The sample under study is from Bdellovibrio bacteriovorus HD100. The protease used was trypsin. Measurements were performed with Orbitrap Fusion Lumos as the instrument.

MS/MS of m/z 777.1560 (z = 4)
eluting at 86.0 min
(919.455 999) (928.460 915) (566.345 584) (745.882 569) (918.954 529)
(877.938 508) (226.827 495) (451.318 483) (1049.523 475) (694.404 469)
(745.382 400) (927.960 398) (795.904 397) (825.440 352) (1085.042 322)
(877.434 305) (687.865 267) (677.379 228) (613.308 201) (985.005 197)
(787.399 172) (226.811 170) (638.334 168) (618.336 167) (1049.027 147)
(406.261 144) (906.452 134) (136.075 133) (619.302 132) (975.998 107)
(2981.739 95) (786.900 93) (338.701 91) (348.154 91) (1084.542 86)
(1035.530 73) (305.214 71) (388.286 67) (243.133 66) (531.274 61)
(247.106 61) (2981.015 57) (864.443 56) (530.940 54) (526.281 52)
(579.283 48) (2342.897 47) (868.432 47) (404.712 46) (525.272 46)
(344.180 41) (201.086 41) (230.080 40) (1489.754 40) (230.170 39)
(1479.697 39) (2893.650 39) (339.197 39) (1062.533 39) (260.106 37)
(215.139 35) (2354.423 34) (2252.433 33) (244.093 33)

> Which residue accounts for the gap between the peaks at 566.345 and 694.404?
The gap equals 128.059 and corresponds to glutamine (Q), which has a residue mass of 128.059.

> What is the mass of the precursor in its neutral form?
3104.595 Da. Working: subtract the proton mass 1.00728 from the m/z, then multiply by 4.

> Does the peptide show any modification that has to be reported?
Yes, a TMTpro tag on the N-terminus and a TMTpro tag on K22.

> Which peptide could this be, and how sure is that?
(+304.21)-TPDERFPGAVDTYTIEALMQDK(+304.21)
Estimated confidence: high, 99%
Not ruled out: none

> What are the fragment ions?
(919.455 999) [b14-NH3 2+] (928.460 915) [unassigned] (566.345 584) [y2] (745.882 569) [b11 2+ M+1] (918.954 529) [b14-H2O 2+]
(877.938 508) [b13 2+ M+1] (226.827 495) [unassigned] (451.318 483) [y1] (1049.523 475) [unassigned] (694.404 469) [y3]
(745.382 400) [b11 2+] (927.960 398) [b14 2+] (795.904 397) [b12 2+] (825.440 352) [y4] (1085.042 322) [unassigned]
(877.434 305) [b13 2+] (687.865 267) [b10 2+] (677.379 228) [y3-NH3] (613.308 201) [unassigned] (985.005 197) [unassigned]
(787.399 172) [b12-NH3 2+] (226.811 170) [unassigned] (638.334 168) [b9 2+] (618.336 167) [b3] (1049.027 147) [b16 2+]
(406.261 144) [b1] (906.452 134) [unassigned] (136.075 133) [imm Y] (619.302 132) [unassigned] (975.998 107) [b15-NH3 2+]
(2981.739 95) [unassigned] (786.900 93) [b12-H2O 2+] (338.701 91) [y3-H2O 2+] (348.154 91) [unassigned] (1084.542 86) [b17 2+]
(1035.530 73) [unassigned] (305.214 71) [intact tag] (388.286 67) [unassigned] (243.133 66) [internal IE] (531.274 61) [unassigned]
(247.106 61) [unassigned] (2981.015 57) [unassigned] (864.443 56) [unassigned] (530.940 54) [unassigned] (526.281 52) [unassigned]
(579.283 48) [unassigned] (2342.897 47) [unassigned] (868.432 47) [y20 3+] (404.712 46) [y4-NH3 2+] (525.272 46) [unassigned]
(344.180 41) [internal TIE] (201.086 41) [internal EA] (230.080 40) [unassigned] (1489.754 40) [b11] (230.170 39) [unassigned]
(1479.697 39) [unassigned] (2893.650 39) [unassigned] (339.197 39) [unassigned] (1062.533 39) [unassigned] (260.106 37) [internal MQ]
(215.139 35) [internal TI] (2354.423 34) [unassigned] (2252.433 33) [unassigned] (244.093 33) [internal QD]

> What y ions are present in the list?
y1, y2, y3, y4 and y20.